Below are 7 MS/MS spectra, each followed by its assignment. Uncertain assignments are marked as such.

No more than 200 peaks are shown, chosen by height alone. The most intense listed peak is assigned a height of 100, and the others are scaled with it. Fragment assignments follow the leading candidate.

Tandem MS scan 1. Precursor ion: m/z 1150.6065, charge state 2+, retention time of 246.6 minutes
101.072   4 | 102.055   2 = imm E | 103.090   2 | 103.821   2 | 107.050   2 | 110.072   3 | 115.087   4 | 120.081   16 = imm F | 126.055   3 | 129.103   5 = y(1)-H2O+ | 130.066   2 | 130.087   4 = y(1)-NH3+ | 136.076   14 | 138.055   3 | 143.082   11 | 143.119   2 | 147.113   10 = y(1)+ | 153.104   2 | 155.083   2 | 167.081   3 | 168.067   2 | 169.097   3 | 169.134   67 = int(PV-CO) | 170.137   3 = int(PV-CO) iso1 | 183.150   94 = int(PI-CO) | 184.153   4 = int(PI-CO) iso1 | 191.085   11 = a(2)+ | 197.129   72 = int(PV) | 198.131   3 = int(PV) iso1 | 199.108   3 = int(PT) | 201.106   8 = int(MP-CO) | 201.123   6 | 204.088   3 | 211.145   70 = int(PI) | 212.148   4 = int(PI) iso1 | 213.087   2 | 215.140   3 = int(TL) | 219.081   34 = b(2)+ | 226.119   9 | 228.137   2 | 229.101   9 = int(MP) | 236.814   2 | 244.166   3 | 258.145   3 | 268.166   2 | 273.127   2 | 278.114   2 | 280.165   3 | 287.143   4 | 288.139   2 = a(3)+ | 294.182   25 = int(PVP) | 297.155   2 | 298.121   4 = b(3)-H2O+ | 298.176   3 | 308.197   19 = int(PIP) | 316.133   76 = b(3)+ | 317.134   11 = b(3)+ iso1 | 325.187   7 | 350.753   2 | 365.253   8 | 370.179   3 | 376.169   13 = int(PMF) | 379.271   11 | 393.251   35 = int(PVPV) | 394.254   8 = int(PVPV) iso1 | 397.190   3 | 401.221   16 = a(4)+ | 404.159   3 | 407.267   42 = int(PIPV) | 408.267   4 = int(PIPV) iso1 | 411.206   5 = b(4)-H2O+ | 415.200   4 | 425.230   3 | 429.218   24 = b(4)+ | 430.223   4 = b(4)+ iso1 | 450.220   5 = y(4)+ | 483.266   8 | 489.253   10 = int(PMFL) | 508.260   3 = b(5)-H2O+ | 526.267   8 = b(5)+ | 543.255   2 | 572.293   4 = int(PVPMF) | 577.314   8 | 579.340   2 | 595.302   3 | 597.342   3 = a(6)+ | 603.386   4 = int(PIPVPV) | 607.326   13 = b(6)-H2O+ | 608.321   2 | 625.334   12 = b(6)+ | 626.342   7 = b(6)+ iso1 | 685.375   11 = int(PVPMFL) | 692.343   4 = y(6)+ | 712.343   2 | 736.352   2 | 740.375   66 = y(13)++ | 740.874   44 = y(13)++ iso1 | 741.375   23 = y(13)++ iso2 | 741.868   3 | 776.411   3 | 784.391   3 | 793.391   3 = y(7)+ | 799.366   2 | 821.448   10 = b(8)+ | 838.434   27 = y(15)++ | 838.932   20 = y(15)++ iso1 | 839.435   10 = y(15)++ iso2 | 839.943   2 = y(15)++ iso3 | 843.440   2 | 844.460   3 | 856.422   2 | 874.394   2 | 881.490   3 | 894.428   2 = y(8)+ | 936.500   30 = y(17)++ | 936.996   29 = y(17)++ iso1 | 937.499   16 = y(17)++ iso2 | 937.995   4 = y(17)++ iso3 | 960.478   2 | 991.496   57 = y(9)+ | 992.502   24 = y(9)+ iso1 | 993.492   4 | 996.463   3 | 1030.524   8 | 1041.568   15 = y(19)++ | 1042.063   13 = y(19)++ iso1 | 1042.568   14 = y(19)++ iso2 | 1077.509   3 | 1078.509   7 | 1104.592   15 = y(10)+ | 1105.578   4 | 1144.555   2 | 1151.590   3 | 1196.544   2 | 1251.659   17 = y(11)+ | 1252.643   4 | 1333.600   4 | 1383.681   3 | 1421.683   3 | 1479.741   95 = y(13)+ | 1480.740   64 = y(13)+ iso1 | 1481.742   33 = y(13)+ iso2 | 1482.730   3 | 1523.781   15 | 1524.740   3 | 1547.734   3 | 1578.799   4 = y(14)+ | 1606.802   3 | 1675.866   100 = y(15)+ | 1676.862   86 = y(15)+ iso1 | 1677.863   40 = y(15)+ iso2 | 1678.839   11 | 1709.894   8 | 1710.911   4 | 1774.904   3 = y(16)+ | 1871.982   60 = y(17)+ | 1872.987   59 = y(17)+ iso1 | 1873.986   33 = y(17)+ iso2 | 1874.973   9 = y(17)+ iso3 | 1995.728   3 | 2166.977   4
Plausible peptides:
#1 SMPIPVPVPMFLPTTLESTDK (prob. 0.99)
Calculated mass: 2299.1844 Da; Share of listed intensity explained: 85%; Bond coverage: 15 of 20

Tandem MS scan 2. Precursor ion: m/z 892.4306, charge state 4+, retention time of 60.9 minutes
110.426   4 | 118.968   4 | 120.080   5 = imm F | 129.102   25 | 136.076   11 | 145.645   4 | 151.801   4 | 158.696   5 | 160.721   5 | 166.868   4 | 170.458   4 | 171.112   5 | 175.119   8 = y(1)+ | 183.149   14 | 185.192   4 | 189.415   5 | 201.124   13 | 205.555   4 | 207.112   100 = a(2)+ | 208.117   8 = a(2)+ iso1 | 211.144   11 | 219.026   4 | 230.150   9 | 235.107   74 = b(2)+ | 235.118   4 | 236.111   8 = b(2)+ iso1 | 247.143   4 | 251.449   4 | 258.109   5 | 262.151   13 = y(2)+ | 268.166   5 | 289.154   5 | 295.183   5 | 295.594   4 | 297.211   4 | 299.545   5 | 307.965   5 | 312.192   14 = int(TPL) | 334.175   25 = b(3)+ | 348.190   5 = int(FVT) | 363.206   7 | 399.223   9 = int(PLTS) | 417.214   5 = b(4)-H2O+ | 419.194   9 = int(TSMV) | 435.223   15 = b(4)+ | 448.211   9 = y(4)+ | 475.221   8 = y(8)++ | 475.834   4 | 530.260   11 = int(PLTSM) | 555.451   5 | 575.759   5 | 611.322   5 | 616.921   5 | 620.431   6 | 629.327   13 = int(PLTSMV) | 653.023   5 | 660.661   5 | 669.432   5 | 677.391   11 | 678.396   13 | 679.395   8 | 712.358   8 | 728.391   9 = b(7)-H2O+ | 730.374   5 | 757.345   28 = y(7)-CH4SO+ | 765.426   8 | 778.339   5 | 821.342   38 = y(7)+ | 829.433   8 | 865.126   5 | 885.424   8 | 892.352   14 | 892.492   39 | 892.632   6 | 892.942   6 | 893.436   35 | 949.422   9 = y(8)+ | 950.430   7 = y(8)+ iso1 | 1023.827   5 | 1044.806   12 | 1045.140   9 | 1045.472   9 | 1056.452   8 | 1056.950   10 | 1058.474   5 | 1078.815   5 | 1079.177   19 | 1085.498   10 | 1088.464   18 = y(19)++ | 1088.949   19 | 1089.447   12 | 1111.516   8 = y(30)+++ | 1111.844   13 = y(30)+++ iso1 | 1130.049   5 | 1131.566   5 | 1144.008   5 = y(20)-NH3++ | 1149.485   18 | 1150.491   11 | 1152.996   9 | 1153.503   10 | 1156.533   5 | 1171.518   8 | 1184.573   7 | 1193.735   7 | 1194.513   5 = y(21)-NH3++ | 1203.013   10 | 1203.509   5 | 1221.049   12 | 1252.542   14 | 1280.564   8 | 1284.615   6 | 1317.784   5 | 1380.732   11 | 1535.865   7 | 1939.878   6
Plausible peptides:
#1 SFVTPLTSMVVTKPDDQEQSQVAEKPM[Oxidation]EGESR (prob. 0.90)
Calculated mass: 3565.6916 Da; Share of listed intensity explained: 40%; Bond coverage: 9 of 31

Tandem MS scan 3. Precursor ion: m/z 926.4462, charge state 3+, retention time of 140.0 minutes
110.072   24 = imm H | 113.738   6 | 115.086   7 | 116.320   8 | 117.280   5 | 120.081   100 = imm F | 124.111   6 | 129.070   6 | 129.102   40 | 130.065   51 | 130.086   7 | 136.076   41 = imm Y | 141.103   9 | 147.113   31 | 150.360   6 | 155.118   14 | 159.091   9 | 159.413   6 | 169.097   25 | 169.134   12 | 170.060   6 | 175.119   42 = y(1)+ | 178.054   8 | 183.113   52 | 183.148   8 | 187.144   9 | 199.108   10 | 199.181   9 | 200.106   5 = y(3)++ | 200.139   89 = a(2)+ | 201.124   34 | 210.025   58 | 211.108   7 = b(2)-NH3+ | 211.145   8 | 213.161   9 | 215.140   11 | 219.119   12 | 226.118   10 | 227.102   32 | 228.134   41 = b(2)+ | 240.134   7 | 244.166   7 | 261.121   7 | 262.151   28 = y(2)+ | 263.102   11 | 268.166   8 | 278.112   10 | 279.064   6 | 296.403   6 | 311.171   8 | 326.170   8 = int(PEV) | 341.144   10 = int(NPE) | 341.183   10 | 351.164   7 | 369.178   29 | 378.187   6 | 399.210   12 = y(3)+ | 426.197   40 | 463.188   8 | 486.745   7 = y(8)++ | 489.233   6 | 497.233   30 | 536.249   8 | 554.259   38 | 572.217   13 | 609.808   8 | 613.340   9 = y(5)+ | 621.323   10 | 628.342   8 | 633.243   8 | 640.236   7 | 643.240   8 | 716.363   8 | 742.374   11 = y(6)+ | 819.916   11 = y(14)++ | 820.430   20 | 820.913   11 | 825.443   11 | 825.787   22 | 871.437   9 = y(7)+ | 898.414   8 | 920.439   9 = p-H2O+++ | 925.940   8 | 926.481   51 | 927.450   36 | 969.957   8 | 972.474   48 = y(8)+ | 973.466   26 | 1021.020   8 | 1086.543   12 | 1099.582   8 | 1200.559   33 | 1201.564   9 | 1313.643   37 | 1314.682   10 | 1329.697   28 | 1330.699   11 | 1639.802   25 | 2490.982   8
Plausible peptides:
#1 QVFDN[Deamidated]GSIYNPEVLDITEETLHSR (prob. 0.75)
#2 QVFDNGSIYN[Deamidated]PEVLDITEETLHSR (prob. 0.10)
Too few site-determining ions to place the modification firmly.

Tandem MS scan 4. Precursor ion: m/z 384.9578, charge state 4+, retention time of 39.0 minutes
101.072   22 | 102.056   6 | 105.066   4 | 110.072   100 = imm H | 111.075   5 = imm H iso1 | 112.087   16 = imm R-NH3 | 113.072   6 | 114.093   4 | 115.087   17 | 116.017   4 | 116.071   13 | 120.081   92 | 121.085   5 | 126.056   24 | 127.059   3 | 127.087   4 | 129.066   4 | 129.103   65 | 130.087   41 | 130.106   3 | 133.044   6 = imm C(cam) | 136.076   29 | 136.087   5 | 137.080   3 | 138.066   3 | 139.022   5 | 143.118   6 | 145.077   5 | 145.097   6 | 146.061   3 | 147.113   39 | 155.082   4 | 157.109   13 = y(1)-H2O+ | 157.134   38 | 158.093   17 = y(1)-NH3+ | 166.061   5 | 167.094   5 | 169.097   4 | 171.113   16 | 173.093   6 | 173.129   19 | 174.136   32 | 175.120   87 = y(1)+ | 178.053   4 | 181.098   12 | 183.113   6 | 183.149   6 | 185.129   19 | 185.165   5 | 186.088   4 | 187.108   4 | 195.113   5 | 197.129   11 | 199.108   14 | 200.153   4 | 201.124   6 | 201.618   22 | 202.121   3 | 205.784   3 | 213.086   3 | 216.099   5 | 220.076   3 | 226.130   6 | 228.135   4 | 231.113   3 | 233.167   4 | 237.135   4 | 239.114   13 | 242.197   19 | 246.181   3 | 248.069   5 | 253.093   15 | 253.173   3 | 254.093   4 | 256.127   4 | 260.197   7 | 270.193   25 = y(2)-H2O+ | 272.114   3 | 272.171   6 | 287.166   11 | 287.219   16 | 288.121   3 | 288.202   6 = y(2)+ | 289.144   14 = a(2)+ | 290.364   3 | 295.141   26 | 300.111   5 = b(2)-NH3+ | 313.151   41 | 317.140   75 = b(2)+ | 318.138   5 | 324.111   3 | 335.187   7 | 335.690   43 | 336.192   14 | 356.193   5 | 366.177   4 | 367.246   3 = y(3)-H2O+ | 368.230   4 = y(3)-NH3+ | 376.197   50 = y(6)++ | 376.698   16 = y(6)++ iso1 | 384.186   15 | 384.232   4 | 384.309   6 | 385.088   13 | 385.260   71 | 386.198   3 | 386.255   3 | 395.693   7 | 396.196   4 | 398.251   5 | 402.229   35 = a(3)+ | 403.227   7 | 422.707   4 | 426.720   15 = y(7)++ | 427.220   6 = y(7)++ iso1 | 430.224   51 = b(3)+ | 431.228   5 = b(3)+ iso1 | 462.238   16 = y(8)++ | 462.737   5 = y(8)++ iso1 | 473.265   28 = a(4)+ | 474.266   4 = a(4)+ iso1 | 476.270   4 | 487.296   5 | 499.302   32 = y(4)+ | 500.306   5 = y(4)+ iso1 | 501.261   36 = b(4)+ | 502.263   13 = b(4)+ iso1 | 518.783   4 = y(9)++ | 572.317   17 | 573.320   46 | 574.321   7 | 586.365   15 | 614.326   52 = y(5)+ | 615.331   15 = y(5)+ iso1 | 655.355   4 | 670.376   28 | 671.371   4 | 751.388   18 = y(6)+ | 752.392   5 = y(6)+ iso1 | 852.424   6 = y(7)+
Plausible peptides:
#1 RC[Carbamidomethyl]LALATHDNPLR (prob. 0.99)
Calculated mass: 1535.7991 Da; Share of listed intensity explained: 39%; Bond coverage: 10 of 12

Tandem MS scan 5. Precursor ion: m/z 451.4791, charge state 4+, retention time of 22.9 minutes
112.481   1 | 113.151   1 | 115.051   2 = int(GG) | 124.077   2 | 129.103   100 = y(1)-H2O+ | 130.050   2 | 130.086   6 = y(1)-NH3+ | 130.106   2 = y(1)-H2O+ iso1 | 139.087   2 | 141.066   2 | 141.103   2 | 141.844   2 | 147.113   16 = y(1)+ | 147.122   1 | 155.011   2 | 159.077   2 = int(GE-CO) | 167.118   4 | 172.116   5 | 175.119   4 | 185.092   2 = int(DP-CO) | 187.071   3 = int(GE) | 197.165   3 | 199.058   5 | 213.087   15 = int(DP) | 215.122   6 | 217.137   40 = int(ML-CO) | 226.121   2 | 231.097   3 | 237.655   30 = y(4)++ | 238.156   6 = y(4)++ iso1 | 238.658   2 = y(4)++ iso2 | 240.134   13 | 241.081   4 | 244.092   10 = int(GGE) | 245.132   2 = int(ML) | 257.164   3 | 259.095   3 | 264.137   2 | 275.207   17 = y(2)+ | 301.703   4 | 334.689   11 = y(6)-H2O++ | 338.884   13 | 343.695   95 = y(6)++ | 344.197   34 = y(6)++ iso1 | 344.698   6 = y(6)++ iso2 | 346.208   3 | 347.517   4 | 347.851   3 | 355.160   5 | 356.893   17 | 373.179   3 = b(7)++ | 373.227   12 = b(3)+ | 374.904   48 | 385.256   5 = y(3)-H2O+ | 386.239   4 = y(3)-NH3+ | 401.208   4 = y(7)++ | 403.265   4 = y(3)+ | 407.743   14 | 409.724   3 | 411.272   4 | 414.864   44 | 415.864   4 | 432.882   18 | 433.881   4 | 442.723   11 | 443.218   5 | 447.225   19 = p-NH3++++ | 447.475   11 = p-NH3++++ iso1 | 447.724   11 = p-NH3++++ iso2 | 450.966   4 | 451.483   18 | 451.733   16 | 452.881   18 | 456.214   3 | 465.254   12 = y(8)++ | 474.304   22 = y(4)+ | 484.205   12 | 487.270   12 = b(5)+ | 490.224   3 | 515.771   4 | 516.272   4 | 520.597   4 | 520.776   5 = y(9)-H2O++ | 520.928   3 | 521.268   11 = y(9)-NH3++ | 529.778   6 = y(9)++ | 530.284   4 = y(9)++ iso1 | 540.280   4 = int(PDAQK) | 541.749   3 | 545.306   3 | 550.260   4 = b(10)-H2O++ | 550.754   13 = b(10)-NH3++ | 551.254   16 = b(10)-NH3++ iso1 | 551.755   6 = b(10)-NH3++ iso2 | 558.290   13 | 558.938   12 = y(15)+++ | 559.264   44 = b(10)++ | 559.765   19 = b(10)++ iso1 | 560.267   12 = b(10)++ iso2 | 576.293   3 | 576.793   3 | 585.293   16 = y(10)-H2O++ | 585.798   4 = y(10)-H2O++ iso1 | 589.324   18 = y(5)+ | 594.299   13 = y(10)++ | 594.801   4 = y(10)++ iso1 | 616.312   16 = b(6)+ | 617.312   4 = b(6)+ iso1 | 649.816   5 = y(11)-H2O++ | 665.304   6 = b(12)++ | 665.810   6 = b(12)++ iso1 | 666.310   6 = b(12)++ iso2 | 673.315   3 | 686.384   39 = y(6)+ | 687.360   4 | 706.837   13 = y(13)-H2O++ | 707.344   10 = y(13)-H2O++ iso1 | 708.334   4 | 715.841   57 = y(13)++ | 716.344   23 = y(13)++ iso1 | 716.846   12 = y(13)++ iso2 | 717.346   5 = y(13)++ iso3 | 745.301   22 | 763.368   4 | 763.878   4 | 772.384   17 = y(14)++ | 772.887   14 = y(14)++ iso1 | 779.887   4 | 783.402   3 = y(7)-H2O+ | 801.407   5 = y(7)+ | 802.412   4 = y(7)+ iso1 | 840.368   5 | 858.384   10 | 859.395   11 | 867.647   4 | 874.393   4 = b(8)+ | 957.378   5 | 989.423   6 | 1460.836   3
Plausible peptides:
#1 KMLGGEEEKDPDAQKK (prob. 0.99)
Calculated mass: 1801.8880 Da; Share of listed intensity explained: 67%; Bond coverage: 14 of 15

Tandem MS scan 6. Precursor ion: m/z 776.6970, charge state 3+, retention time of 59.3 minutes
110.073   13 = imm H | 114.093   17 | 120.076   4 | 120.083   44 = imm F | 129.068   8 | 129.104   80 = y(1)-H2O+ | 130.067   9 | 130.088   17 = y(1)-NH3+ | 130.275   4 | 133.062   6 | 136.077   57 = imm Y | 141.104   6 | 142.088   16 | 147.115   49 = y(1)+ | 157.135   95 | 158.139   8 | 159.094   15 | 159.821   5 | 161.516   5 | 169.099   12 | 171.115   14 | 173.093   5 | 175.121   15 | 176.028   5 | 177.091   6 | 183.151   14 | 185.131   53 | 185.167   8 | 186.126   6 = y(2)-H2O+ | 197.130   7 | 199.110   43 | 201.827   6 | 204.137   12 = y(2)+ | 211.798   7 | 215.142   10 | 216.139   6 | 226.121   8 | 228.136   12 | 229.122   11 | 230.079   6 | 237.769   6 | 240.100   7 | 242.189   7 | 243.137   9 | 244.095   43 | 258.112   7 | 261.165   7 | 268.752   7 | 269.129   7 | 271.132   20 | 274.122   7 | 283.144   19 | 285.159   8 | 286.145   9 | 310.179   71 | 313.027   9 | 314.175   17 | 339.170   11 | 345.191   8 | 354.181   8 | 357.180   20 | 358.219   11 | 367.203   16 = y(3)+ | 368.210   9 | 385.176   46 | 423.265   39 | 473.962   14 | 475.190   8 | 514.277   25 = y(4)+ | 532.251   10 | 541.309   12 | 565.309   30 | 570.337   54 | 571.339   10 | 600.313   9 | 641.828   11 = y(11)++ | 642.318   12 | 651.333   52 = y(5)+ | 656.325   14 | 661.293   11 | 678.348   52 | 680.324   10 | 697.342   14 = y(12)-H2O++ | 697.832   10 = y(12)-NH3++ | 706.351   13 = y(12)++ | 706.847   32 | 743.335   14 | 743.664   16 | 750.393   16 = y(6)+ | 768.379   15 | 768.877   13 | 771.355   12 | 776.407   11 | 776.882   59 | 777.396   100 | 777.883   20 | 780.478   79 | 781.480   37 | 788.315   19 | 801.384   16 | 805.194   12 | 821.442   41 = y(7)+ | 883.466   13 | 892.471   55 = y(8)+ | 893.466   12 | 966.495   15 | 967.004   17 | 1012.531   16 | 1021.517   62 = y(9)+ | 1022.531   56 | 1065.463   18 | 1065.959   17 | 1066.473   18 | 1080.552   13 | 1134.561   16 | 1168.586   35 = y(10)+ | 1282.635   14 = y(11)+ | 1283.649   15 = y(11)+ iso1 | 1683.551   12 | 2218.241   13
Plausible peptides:
#1 EGN[Deamidated]EQMKVENFEAAVHFYGK (prob. 0.70)
#2 EGNEQ[Deamidated]MKVENFEAAVHFYGK (prob. 0.25)
Too few site-determining ions to place the modification firmly.

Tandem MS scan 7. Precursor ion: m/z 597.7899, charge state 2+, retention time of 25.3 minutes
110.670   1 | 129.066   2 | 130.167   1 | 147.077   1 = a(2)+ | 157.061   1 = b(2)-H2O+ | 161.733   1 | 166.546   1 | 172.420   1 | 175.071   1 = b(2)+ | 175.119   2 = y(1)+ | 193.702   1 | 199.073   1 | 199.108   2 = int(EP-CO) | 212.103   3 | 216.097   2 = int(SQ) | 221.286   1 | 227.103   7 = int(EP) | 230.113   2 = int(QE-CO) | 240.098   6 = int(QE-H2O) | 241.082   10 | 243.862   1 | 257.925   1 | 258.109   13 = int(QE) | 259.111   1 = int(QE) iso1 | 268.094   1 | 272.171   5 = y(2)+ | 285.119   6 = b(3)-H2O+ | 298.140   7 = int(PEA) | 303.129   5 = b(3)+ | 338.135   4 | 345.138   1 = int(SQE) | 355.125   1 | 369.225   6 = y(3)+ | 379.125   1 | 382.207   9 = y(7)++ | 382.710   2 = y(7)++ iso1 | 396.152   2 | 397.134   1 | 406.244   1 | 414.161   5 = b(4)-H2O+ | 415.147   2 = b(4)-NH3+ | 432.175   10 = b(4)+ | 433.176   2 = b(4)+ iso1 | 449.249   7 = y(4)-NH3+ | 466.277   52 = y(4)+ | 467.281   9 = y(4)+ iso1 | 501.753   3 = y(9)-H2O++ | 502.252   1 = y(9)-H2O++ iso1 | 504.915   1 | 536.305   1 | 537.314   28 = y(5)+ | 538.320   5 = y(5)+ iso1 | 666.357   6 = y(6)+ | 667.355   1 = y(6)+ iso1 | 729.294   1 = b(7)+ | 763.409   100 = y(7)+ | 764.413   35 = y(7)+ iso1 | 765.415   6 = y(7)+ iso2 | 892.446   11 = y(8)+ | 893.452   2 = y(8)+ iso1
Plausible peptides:
#1 SSQEPEAPPPR (prob. 0.99)
Calculated mass: 1193.5677 Da; Share of listed intensity explained: 90%; Bond coverage: 9 of 10

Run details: The specimen is from Homo sapiens. MS2 fragmentation method: HCD.